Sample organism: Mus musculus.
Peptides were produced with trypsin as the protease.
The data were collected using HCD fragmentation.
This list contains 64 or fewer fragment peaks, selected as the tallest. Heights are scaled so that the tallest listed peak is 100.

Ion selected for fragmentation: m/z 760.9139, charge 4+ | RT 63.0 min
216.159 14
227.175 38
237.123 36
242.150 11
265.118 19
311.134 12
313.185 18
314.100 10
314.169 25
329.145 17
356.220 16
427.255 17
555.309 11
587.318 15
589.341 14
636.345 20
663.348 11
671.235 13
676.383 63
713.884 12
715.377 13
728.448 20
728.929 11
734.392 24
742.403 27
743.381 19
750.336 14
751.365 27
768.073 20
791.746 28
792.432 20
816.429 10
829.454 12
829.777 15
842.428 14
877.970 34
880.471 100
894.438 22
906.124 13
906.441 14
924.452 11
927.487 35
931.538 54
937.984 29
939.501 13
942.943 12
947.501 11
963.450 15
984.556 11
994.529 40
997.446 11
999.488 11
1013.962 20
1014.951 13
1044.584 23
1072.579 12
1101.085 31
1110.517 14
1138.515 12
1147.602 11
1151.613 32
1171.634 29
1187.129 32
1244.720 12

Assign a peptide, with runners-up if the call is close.
- LLEAQIATGGVIDPVHSHRVPVDVAYQR (confidence 99%)

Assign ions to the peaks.
  227.175 b2
  242.150 int. QI
  311.134 int. EAQ-18
  313.185 int. AQI
  314.169 int. LEA
  329.145 int. EAQ
  356.220 b3
  427.255 b4
  555.309 b5
  587.318 y15^3
  636.345 y5
  663.348 y17^3
  713.884 y12^2
  715.377 y19^3
  734.392 y20^3
  751.365 y6
  768.073 y21^3
  791.746 y22^3
  829.454 y23^3
  880.471 y15^2
  937.984 y16^2
  947.501 y8
  994.529 y17^2
  1072.579 y19^2
  1101.085 y20^2
  1151.613 y21^2
  1187.129 y22^2